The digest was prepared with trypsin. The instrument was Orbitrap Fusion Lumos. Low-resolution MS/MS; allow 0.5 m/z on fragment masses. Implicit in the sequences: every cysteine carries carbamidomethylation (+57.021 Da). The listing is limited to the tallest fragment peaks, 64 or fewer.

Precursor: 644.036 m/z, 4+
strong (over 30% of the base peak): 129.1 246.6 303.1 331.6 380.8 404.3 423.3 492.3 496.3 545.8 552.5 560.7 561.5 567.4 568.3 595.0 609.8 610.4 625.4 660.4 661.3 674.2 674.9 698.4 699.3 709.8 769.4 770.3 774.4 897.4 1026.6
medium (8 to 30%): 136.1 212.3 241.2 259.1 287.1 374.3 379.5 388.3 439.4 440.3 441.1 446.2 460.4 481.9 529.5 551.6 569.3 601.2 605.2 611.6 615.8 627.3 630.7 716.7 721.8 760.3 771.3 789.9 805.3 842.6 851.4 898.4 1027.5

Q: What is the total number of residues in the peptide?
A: Peptide length = 21 residues.

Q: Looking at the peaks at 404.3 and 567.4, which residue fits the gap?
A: Spacing 163.1 -> tyrosine (Y), residue mass 163.1.

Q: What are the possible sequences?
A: HRES[+79.9663]LGLDDDEAEEQAMYTRK
Match confidence: 99%

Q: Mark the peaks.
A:
- 404.3: y3
- 567.4: y4
- 698.4: y5
- 769.4: y6
- 897.4: y7
- 1026.6: y8
- 529.5: y13(3+)
- 851.4: y14(2+)
- 423.3: b3
- 212.3: b3(2+)
- 760.3: b6
- 380.8: b6(2+)
- 552.5: b9(2+)
- 609.8: b10(2+)
- 674.2: b11(2+)
- 709.8: b12(2+)
- 774.4: b13(2+)
- 129.1: y1-H2O
- 492.3: b4-H3PO4
- 246.6: b4-H3PO4(2+)
- 388.3: b7-H3PO4(2+)
- 560.7: b10-H3PO4(2+)
- 625.4: b11-H3PO4(2+)
- 789.9: b14-H3PO4(2+)
- 303.1: y2 or b5-H3PO4(2+)
- 601.2: b10-NH3(2+) or b10-H2O(2+)
- 136.1: immonium Y
- 699.3: y5 13C
- 770.3: y6 13C
- 898.4: y7 13C
- 1027.5: y8 13C

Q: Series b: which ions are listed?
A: b3, b6, b9, b10, b11, b12 and b13.

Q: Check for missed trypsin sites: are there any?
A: After R2 and R20; 2 in total.

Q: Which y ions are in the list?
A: y3, y4, y5, y6, y7, y8, y13 and y14.

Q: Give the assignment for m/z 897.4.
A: Assignment for m/z 897.4: y7, i.e. the last 7 residues (QAMYTRK), charge 1+.